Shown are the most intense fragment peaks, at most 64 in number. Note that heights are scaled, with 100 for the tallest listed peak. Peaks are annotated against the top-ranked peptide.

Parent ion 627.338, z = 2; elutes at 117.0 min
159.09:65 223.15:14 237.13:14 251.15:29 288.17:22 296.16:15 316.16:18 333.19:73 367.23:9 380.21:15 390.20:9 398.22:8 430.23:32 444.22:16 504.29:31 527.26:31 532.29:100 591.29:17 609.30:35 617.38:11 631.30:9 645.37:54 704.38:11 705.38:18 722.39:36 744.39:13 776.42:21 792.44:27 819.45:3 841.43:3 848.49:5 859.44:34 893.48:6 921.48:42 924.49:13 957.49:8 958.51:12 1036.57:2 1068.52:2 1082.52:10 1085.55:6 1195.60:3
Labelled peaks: 333.19 y2, 609.30 y4, 722.39 y5, 859.44 y6, 430.23 y6 2+, 958.51 y7, 296.16 b3, 532.29 b5, 645.37 b6, 792.44 b7, 921.48 b8, 316.16 y2-NH3, 444.22 y3-H2O, 591.29 y4-H2O, 704.38 y5-H2O, 841.43 y6-H2O, 504.29 a5, 617.38 a6, 893.48 a8, 223.15 int. HL-CO, 237.13 int. VH, 251.15 int. HL, 390.20 int. LFE, 398.22 int. HLF, 527.26 int. HLFE, 159.09 W immonium
Proposed peptide: [-17.0265]-QAIVHLFEWK 99%
Chemical formula: C62H88N14O14
Monoisotopic mass: 1252.6604 Da
Share of listed intensity explained: 82%
Cleavages seen: 6 of 9
Source protein: Alpha-amylase (LOC100136478, A0ABM3EGJ1)
Protein positions: 27-36
Observed mass: 1252.661 Da
Order not shown by the fragments: Q1-I3, W9-K10

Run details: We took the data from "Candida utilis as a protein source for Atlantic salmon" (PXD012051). The sample was sourced from Salmo salar. The digest was prepared with trypsin. Spectra were acquired on Q Exactive.